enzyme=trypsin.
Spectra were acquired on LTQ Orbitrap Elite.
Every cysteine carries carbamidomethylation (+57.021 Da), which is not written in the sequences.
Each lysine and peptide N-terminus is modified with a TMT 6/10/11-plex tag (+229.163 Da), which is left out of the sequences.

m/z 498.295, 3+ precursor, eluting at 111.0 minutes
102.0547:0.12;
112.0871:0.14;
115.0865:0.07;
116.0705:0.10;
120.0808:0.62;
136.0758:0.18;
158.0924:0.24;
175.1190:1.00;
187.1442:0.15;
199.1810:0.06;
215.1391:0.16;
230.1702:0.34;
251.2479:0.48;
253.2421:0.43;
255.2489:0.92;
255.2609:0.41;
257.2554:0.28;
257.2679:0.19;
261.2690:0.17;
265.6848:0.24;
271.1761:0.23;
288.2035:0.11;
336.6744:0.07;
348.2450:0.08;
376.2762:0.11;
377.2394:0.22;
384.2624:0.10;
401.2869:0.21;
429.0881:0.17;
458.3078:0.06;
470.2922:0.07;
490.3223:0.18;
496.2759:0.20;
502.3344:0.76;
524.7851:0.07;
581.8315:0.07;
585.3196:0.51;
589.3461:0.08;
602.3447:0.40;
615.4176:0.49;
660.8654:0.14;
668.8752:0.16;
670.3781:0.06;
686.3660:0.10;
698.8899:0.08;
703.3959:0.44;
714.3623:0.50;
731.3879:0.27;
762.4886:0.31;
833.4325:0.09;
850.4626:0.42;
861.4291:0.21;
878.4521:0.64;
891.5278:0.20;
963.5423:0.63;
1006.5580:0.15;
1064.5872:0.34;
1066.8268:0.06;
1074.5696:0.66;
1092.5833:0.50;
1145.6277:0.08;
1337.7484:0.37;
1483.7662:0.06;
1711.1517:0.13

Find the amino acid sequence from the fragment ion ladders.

Since the precursor at m/z 498.295 has charge 3+, its neutral mass is 1491.863 Da.

Reading from the C-terminal end, the y series starts at water plus a proton (19.018):
y1 175.1190: +156.1012 = R
y2 288.2035: +113.0845 = L/I
y3 401.2869: +113.0834 = L/I
y4 502.3344: +101.0475 = T
y5 615.4176: +113.0832 = L/I
y6 762.4886: +147.0710 = F
y7 891.5278: +129.0392 = E
y8 1006.5580: +115.0302 = D
Going from the last y ion to the whole peptide (MH+): 486.31 = possibly R + T, after taking off the terminal +229.16 (order not shown)

b fragments, read from the N-terminus, starting with one proton (1.007):
b(n) 602.3447: +601.3374 = a gap consistent with W + W, after taking off the terminal +229.16
b(n) 731.3879: +129.0432 = E
b(n) 878.4521: +147.0642 = F
b(n) 1092.5833: +214.1312 = possibly L/I + T (order not shown)
MH+ less water exceeds the last b ion by 382.28, corresponding to an open gap

Partial sequence: (486.31 Da)DEFLTLLR. Each L may be isoleucine.

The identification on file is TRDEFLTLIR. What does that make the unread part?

Gap 486.31 -> (tmt)-TR (486.312)
Calculated mass 1491.861 Da; observed 1491.863 Da.

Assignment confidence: 99%
What each peak is:
  175.12 y1
  502.33 y4
  1074.57 b7-H2O
  878.45 b5
  120.08 imm F
  585.32 b3-NH3
  714.36 b4-NH3
  1092.58 b7
  615.42 y5
  703.40 a4
  850.46 a5
  602.34 b3
  230.17 intact tag
  1064.59 a7
  762.49 y6
  731.39 b4
  158.09 y1-NH3
  271.18 y2-NH3
  401.29 y3
  861.43 b5-NH3
  496.28 b6^2
  891.53 y7
  215.14 internal LT
  187.14 internal LT-CO
  1006.56 y8
  112.09 imm R-NH3
  102.05 imm E
  288.20 y2
  384.26 y3-NH3
  1145.63 y9-NH3
  581.83 y9^2
  470.29 b2-NH3